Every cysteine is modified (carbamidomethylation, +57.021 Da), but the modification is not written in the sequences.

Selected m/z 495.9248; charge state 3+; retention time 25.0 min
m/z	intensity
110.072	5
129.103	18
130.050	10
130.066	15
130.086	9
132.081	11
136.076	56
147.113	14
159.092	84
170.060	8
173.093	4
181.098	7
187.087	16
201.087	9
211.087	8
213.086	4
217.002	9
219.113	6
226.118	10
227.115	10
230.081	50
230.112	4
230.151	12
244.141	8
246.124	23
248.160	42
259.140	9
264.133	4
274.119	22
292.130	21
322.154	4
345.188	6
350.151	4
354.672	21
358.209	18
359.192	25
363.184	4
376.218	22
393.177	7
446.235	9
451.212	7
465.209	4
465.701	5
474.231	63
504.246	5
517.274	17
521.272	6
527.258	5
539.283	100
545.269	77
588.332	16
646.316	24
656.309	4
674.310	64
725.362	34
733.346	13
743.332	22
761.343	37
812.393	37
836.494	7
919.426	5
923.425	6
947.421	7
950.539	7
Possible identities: no peptide assigned

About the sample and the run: Sampled organism(s): Homo sapiens. Digestion enzyme: trypsin. For these measurements the instrument was Q Exactive and fragmentation was done by HCD.